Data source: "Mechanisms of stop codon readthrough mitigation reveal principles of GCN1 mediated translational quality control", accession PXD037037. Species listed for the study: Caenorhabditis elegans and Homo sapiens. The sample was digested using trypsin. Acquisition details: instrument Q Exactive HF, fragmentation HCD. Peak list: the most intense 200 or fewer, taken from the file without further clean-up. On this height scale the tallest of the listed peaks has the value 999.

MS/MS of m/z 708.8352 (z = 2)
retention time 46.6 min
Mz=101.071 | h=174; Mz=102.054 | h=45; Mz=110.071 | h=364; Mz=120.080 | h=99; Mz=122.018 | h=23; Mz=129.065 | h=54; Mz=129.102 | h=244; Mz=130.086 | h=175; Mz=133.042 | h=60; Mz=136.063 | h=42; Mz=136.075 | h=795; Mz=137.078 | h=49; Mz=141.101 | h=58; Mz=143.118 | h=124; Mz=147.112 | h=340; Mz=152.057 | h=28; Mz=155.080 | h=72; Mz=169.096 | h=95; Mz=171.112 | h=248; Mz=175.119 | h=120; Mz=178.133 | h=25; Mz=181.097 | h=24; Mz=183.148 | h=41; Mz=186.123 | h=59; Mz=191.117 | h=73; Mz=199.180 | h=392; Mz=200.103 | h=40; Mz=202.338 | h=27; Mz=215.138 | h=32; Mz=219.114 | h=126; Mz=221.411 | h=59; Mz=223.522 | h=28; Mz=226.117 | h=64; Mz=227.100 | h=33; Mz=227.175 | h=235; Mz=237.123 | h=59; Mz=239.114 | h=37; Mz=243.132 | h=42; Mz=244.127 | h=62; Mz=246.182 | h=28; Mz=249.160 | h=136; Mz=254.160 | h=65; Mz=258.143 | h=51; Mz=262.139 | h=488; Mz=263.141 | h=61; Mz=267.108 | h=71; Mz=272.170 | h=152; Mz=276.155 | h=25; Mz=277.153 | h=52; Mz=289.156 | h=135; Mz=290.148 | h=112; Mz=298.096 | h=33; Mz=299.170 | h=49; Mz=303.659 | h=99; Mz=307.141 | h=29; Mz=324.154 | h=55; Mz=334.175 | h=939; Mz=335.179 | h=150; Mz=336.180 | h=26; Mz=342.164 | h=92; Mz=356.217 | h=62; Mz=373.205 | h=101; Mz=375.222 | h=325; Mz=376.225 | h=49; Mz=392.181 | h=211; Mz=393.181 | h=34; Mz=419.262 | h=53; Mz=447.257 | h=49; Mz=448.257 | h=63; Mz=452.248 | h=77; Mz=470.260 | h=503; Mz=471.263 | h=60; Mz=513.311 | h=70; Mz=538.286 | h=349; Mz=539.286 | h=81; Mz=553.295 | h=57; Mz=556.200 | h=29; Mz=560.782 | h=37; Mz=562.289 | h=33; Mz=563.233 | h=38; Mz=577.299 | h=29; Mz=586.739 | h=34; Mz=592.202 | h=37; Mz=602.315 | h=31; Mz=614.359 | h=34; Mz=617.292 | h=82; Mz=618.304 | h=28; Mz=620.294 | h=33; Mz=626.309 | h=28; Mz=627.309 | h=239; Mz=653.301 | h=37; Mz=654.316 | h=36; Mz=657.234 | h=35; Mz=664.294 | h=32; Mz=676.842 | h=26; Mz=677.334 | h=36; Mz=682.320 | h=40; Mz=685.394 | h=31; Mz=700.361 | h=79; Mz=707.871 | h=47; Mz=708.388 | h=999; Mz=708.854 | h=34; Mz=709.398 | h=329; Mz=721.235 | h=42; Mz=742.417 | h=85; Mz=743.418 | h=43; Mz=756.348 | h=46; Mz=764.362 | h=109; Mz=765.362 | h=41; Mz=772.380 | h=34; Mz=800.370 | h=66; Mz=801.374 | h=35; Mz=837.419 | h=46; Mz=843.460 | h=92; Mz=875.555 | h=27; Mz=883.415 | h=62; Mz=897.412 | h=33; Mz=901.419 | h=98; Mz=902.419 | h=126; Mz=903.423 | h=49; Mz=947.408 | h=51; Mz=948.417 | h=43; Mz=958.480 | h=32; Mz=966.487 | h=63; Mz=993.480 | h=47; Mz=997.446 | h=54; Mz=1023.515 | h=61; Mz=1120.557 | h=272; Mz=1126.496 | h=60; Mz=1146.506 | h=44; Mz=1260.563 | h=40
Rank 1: LLEC(cam)HFM(ox)PPEK (very high)
Modified residues: carbamidomethylation on C4 and oxidation on M7 | Chemical formula: C63H97N15O18S2 | Matched intensity: 28% | Backbone bonds with an ion: 9 of 10 | Protein: MKI67 FHA domain-interacting nucleolar phosphoprotein (NIFK, Q9BYG3) | Taxon: Homo sapiens | Order not shown by the fragments: none
Ion assignments:
- 102.054: imm(E)
- 110.071: imm(H)
- 120.080: imm(F)
- 129.102: y1-H2O+
- 130.086: y1-NH3+
- 133.042: imm(C(cam))
- 147.112: y1+
- 199.180: a2+
- 227.175: b2+
- 258.143: y2-H2O+
- 276.155: y2+
- 324.154: int(PPE)
- 356.217: b3+
- 373.205: y3+
- 452.248: y4-H2O+
- 470.260: y4+
- 471.263: y4+ isotope
- 553.295: y5-CH4SO+
- 586.739: y9-H2O++
- 592.202: int(C(cam)HFM(ox))
- 617.292: y5+
- 653.301: b5+
- 700.361: y6-CH4SO+
- 764.362: y6+
- 765.362: y6+ isotope
- 772.380: a6+
- 800.370: b6+
- 801.374: b6+ isotope
- 837.419: y7-CH4SO+
- 883.415: y7-H2O+
- 901.419: y7+
- 947.408: b7+
- 948.417: b7+ isotope
- 997.446: y8-CH4SO+
- 1126.496: y9-CH4SO+